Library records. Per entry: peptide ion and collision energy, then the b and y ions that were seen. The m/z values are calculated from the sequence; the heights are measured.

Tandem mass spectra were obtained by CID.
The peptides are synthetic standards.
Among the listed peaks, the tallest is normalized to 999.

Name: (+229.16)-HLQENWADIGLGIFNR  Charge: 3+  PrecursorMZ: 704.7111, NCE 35
289.162 30 y2
304.690 10 b3 2+
367.229 20 b1
369.211 20 b4 2+
426.232 141 b5 2+
436.230 232 y3
445.266 20 y8 2+
480.313 40 b2
519.272 262 b6 2+
549.314 182 y4
554.790 232 b7 2+
606.336 777 y5
608.372 111 b3
612.304 999 b8 2+
631.338 30 y11 2+
668.846 565 b9 2+
688.359 141 y12 2+
719.420 212 y6
737.414 50 b4
753.899 596 b11 2+
776.441 717 y7
782.409 616 b12 2+
838.952 313 b13 2+
851.457 121 b5
889.525 121 y8
912.486 131 b14 2+
969.507 71 b15 2+
1004.552 232 y9
1037.537 50 b6
1075.589 131 y10
1108.574 30 b7
1223.601 30 b8
1261.669 10 y11
1336.685 10 b9

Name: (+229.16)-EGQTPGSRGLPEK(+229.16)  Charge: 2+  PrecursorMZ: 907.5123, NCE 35
359.213 190 b1
376.276 350 y1
416.234 50 b2
505.318 20 y2
536.819 10 y8 2+
544.293 240 b3
585.346 140 y9 2+
602.371 639 y3
606.830 20 b10 2+
635.869 60 y10 2+
645.341 340 b4
655.357 40 b11 2+
699.899 30 y11 2+
715.455 70 y4
719.878 490 b12 2+
728.409 999 y12 2+
742.393 20 b5
772.477 250 y5
799.415 80 b6
886.447 220 b7
928.578 20 y6
1015.610 50 y7
1042.548 130 b8
1072.631 50 y8
1099.569 30 b9
1169.684 549 y9
1212.653 390 b10
1270.732 120 y10
1398.790 10 y11
1438.749 420 b12
1455.812 190 y12

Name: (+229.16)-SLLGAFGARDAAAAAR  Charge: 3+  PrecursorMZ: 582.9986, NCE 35
175.119 83 y1
230.137 83 y5 2+
246.156 12 y2
317.202 107 b1
388.230 71 y4
401.220 12 y8 2+
430.286 107 b2
436.738 12 y9 2+
459.267 131 y5
465.249 48 y10 2+
530.305 500 y6
538.783 36 y11 2+
543.370 131 b3
551.832 107 b9 2+
600.392 190 b4
602.813 107 y13 2+
609.346 452 b10 2+
645.331 357 y7
659.355 155 y14 2+
671.429 404 b5
680.383 178 b12 2+
715.901 951 b13 2+
751.420 999 b14 2+
786.938 833 b15 2+
818.497 119 b6
875.519 71 b7
946.556 48 b8

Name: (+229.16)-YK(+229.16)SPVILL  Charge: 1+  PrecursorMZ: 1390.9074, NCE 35
641.423 20 y6
750.491 380 b2
837.523 460 b3
934.576 20 b4
998.681 150 y7
1033.645 569 b5
1146.729 989 b6
1259.813 999 b7

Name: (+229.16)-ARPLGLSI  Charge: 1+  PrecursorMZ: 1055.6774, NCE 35
301.207 53 b1
457.308 967 b2
554.361 42 b3
599.376 287 y6
667.445 170 b4
724.467 213 b5
755.477 213 y7
837.551 489 b6
924.583 999 b7

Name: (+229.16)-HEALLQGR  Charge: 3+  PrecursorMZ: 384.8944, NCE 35
175.119 230 y1
180.603 30 y3 2+
184.118 30 b1 2+
232.140 220 y2
237.145 180 y4 2+
248.639 330 b2 2+
284.158 999 b3 2+
293.687 160 y5 2+
329.206 50 y6 2+
340.700 829 b4 2+
360.199 829 y3
367.229 370 b1
393.727 20 y7 2+
397.242 140 b5 2+
461.271 130 b6 2+
473.283 839 y4
489.782 100 b7 2+
496.272 110 b2
567.309 619 b3
586.367 310 y5
657.404 70 y6
680.393 260 b4
793.477 20 b5

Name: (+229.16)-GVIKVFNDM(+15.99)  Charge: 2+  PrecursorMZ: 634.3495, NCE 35
281.080 240 y2
363.757 20 b5 2+
386.260 20 b2
395.123 360 y3
437.292 70 b6 2+
441.723 160 y7 2+
491.257 50 y8 2+
494.313 100 b7 2+
499.344 30 b3
542.192 689 y4
551.827 999 b8 2+
627.439 569 b4
641.260 190 y5
726.508 819 b5
769.355 20 y6
873.576 819 b6
882.439 60 y7
981.507 10 y8
987.619 410 b7
1102.646 270 b8

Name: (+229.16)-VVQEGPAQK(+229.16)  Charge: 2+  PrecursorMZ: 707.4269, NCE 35
329.239 230 b1
376.276 200 y1
428.307 180 b2
429.748 30 y6 2+
493.777 30 y7 2+
504.334 80 y2
543.311 30 y8 2+
556.366 230 b3
575.371 60 y3
672.424 300 y4
685.408 999 b4
729.446 430 y5
742.430 140 b5
839.482 20 b6
858.488 170 y6
910.520 40 b7
986.547 190 y7
1038.578 120 b8
1085.615 370 y8

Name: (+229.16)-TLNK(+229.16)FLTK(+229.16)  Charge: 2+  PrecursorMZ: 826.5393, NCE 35
331.218 320 b1
376.276 869 y1
444.302 340 b2
458.305 90 b4 2+
477.323 979 y2
531.839 250 b5 2+
547.871 300 y5 2+
558.345 310 b3
588.381 400 b6 2+
590.407 679 y3
604.892 410 y6 2+
638.905 320 b7 2+
661.434 779 y7 2+
737.476 999 y4
915.603 719 b4
1062.671 729 b5
1094.734 360 y5
1175.755 859 b6
1208.777 619 y6
1276.803 589 b7
1321.861 440 y7

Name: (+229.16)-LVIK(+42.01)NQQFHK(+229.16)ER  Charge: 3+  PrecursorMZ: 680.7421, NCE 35
304.162 40 y2
331.213 30 y3 2+
343.254 340 b1
363.260 50 b4 2+
399.743 50 y4 2+
420.281 30 b5 2+
442.323 260 b2
473.277 110 y5 2+
484.311 100 b6 2+
537.306 60 y6 2+
548.340 50 b7 2+
555.407 210 b3
601.336 120 y7 2+
621.874 70 b8 2+
658.357 170 y8 2+
661.419 779 y3
690.404 60 b9 2+
725.512 210 b4
743.410 250 y9 2+
798.478 150 y4
799.952 509 y10 2+
839.555 100 b5
849.486 999 y11 2+
869.032 140 b10 2+
933.554 799 b11 2+
945.547 140 y5
967.614 70 b6
1073.605 50 y6
1095.672 80 b7
1201.664 40 y7
1242.741 70 b8
1315.707 50 y8
1379.800 10 b9
1485.812 10 y9

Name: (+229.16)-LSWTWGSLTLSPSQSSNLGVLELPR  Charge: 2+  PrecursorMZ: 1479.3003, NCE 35
430.286 30 b2
514.298 20 y4
616.366 150 b3
627.382 90 y5
700.381 30 y13 2+
717.413 250 b4
726.451 30 y6
783.472 120 y7
792.423 10 y15 2+
848.965 20 y16 2+
896.556 90 y8
899.489 20 y17 2+
903.493 180 b5
956.031 10 y18 2+
960.514 210 b6
999.547 10 y19 2+
1010.599 100 y9
1028.058 20 y20 2+
1047.546 360 b7
1097.631 110 y10
1121.097 20 y21 2+
1160.630 390 b8
1171.621 30 y22 2+
1184.663 180 y11
1261.678 450 b9
1264.661 20 y23 2+
1312.722 80 y12
1374.762 300 b10
1399.754 140 y13
1461.794 380 b11
1496.807 969 y14
1558.847 20 b12
1583.839 999 y15
1645.879 30 b13
1696.923 310 y16
1773.937 50 b14
1797.970 470 y17
1860.969 50 b15
1911.055 190 y18
1948.001 10 b16
1998.087 100 y19